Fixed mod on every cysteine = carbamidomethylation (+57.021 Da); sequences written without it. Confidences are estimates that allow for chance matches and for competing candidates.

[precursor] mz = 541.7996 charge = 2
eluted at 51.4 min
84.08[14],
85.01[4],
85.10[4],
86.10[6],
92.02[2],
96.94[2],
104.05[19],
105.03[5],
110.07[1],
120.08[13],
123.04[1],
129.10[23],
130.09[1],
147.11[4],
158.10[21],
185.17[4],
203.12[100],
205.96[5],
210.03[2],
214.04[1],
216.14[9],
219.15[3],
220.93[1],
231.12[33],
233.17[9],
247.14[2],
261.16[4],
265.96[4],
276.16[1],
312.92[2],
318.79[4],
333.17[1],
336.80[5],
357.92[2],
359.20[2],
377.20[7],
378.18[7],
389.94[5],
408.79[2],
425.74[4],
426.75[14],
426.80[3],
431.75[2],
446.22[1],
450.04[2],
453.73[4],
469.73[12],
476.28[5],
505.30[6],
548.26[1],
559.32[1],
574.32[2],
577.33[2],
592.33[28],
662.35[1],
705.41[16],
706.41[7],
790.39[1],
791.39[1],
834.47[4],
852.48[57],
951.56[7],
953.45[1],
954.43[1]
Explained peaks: 84.08 -> imm K-NH3, 86.10 -> imm L/I, 104.05 -> imm M, 120.08 -> imm F, 129.10 -> y1-H2O, 130.09 -> y1-NH3, 147.11 -> y1, 203.12 -> a2, 216.14 -> int(SK), 219.15 -> int(VF-CO), 231.12 -> b2, 233.17 -> int(FI-CO), 247.14 -> int(VF), 261.16 -> int(FI), 276.16 -> y2, 359.20 -> y3-H2O, 377.20 -> y3, 378.18 -> b3, 426.75 -> y7^2, 446.22 -> int(SKTE), 476.28 -> y8^2, 505.30 -> y4, 574.32 -> y5-H2O, 592.33 -> y5, 705.41 -> y6, 834.47 -> y7-H2O, 852.48 -> y7, 951.56 -> y8
ID: MVFISKTEK [0.99]
Elemental formula: C49H83N11O14S; Precursor mass error: +0.4 ppm; Backbone bonds with an ion: 8 of 8; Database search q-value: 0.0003; Precursor neutral mass: 1081.585 Da; Order not fixed by the main ion series: none

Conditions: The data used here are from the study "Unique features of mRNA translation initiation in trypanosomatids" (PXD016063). Species listed for the study: Leishmania tarentolae and Trypanosoma cruzi strain CL Brener. The study determines the cryo-EM structure of the 43S pre-initiation complex from Trypanosoma cruzi and compares features with mammals. Mass spectrometry identified the protein composition of purified initiation complexes, including a kinetoplastid-specific DDX60-like helicase. Proteins were digested with trypsin. Instrument | Q Exactive.